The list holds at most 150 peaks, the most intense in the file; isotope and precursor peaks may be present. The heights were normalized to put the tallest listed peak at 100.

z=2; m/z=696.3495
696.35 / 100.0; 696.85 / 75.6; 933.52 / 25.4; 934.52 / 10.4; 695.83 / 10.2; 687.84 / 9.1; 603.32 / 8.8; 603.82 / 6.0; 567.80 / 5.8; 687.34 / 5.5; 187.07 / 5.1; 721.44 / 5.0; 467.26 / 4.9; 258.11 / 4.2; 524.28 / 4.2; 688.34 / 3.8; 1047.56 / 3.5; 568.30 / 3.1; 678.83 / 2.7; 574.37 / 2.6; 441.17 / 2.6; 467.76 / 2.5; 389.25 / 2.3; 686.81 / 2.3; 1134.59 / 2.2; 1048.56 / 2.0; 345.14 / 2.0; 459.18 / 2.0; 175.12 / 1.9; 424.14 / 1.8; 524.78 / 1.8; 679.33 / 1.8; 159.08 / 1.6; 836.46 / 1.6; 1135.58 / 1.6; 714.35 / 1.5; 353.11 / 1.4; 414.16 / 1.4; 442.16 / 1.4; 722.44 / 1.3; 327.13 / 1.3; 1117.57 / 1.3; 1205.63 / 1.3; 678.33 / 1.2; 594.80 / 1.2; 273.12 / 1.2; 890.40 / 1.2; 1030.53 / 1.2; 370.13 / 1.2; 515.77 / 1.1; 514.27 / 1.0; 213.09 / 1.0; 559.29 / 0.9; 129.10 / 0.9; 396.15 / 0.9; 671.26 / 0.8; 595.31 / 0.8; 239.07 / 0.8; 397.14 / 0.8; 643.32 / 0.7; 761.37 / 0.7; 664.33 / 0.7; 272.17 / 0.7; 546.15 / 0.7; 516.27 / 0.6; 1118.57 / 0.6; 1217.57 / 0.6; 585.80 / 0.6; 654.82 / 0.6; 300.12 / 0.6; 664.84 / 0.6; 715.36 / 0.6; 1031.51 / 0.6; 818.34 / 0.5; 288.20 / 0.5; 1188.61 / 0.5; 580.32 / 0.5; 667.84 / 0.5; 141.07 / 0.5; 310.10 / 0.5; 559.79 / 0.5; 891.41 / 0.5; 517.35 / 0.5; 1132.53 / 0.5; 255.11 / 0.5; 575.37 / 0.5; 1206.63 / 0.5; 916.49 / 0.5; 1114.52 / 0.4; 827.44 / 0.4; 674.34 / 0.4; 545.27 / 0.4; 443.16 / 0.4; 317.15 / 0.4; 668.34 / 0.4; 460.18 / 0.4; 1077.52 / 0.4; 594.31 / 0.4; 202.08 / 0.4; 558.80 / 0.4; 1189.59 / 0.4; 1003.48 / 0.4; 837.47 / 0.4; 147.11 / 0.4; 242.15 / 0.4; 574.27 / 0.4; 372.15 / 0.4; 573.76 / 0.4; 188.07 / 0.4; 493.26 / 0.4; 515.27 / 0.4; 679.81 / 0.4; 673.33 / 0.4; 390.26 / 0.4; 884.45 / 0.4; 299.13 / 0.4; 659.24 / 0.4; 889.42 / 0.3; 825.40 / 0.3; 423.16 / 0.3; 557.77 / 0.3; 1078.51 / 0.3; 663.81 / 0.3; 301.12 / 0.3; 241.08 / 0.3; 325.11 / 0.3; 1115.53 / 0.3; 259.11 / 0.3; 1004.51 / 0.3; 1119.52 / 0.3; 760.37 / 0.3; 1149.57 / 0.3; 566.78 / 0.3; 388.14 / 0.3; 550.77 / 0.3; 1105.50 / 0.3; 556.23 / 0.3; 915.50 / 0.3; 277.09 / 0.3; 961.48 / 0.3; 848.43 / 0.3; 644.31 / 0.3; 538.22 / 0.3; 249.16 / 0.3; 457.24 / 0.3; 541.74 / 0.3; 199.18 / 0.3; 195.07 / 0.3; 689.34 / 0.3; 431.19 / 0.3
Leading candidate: GEASNPDFGKTIR (0.99)
Modifications: none
Molecular formula: C59H94N18O21
Error: +0.3 ppm
Explained intensity: 85%
Observed mass: 1390.684 Da
What each peak is:
| m/z | ion |
|---|---|
| 696.35 | precursor^2 |
| 696.85 | precursor^2 M+1 |
| 933.52 | y8 |
| 934.52 | y8 M+1 |
| 687.84 | precursor-17^2 |
| 603.32 | y11^2 |
| 603.82 | y11^2 M+1 |
| 567.80 | y10^2 |
| 687.34 | precursor-18^2 |
| 187.07 | b2 |
| 721.44 | y6 |
| 467.26 | y8^2 |
| 258.11 | b3 |
| 524.28 | y9^2 |
| 688.34 | precursor-17^2 M+1 |
| 1047.56 | y9 |
| 568.30 | y10^2 M+1 |
| 574.37 | y5 |
| 441.17 | b5-18 |
| 467.76 | y8^2 M+1 |
| 389.25 | y3 |
| 1134.59 | y10 |
| 1048.56 | y9 M+1 |
| 345.14 | b4 |
| 459.18 | b5 |
| 175.12 | y1 |
| 524.78 | y9^2 M+1 |
| 159.08 | a2 |
| 836.46 | y7 |
| 1135.58 | y10 M+1 |
| 414.16 | SNPD internal |
| 442.16 | b5-17 |
| 722.44 | y6 M+1 |
| 327.13 | b4-18 |
| 1117.57 | y10-17 |
| 1205.63 | y11 |
| 594.80 | y11-17^2 |
| 273.12 | ASN internal |
| 1030.53 | y9-17 |
| 515.77 | y9-17^2 |
| 213.09 | PD internal |
| 559.29 | y10-17^2 |
| 671.26 | b7 |
| 595.31 | y11-17^2 M+1 |
| 1118.57 | y10-17 M+1 |
| 1217.57 | b12 |
| 288.20 | y2 |
| 667.84 | y12^2 |
| 559.79 | y10-17^2 M+1 |
| 255.11 | ASN-18 internal |
| 575.37 | y5 M+1 |
| 1206.63 | y11 M+1 |
| 916.49 | y8-17 |
| 545.27 | PDFGK internal |
| 443.16 | b5-17 M+1 |
| 317.15 | a4 |
| 668.34 | y12^2 M+1 |
| 460.18 | b5 M+1 |
| 594.31 | y11-18^2 |
| 202.08 | SN internal |
| 558.80 | y10-18^2 |
| 1189.59 | a12 |
| 837.47 | y7 M+1 |
| 188.07 | b2 M+1 |
| 390.26 | y3 M+1 |
| 259.11 | b3 M+1 |
| 556.23 | b6 |
| 915.50 | y8-18 |
| 431.19 | a5 |

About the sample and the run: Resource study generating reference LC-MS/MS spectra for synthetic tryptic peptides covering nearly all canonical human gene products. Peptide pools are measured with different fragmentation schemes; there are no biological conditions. Sample conditions: run type: standard. MS2 fragmentation method: HCD. No biological sample was used; the peptides were synthesised.